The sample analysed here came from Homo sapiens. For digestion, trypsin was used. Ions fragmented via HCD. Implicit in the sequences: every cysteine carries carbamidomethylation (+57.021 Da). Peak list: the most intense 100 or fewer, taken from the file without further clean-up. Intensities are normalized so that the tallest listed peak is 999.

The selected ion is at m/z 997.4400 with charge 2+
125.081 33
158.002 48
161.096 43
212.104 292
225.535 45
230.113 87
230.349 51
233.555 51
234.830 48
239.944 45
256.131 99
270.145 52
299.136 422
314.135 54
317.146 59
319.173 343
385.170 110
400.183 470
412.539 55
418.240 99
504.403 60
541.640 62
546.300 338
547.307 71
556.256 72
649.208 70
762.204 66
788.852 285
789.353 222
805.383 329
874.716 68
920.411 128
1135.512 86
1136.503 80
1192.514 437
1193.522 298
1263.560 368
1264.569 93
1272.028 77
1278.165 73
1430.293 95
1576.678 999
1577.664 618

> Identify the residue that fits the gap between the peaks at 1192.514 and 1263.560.
The spacing of 71.046 matches alanine (A), whose residue mass is 71.037.

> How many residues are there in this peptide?
It has 21 residues.

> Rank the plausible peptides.
1. (carb)-SVSTPSEAGSQDSGDGAVGSR (confident)

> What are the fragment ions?
b2-H2O (212.10), b2 (230.11), b3-H2O (299.14), int(PSE) (314.14), b3 (317.15), y3 (319.17), int(PSEA) (385.17), b4-H2O (400.18), y4 (418.24), y6 (546.30), y6 M+1 (547.31), y17(2+) (788.85), y17(2+) M+1 (789.35), y9 (805.38), y10 (920.41), y12 (1135.51), y13 (1192.51), y13 M+1 (1193.52), y14 (1263.56), y14 M+1 (1264.57), y17 (1576.68)

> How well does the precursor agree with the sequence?
The theoretical m/z is 997.4383, which gives an error of +1.7 ppm.

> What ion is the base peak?
m/z 1576.678: y17, the last 17 residues (PSEAGSQDSGDGAVGSR), charge 1+.

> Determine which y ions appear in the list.
y3, y4, y6, y9, y10, y12, y13, y14 and y17.

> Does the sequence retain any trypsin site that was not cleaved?
None.